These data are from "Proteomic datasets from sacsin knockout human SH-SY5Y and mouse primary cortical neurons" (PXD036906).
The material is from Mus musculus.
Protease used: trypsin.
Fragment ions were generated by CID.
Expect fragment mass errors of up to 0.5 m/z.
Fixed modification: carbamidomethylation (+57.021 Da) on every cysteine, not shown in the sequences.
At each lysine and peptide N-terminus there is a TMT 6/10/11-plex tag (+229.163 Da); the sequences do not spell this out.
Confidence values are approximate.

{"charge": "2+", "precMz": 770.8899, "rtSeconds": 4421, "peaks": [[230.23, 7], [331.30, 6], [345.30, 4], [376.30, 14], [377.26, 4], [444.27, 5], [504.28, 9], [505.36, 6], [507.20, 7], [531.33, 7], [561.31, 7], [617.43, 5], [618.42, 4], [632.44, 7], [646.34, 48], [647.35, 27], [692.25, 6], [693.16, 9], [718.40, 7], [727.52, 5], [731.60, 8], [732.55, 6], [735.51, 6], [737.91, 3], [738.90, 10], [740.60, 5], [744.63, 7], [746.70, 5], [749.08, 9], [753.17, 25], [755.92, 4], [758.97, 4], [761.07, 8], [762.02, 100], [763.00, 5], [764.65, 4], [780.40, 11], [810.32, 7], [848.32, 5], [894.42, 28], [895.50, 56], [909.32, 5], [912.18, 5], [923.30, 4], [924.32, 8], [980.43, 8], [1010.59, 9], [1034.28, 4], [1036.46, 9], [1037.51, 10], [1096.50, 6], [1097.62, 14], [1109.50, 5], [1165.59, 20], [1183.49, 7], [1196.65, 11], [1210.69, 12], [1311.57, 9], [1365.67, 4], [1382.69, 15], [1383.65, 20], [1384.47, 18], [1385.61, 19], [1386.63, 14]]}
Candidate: DSEAESWMK [confident, 99%]
Mods: only the fixed ones
Monoisotopic mass: 1539.7645 Da
Backbone bonds with an ion: 8 of 8
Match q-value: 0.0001
Order taken from the database: none
What each peak is: 376.30 (y1), 507.20 (y2), 693.16 (y3), 780.40 (y4), 980.43 (y6), 1109.50 (y7), 1196.65 (y8), 345.30 (b1), 561.31 (b3), 632.44 (b4), 848.32 (b6), 1165.59 (b8), 762.02 (p-H2O²⁺), 377.26 (y1 isotope)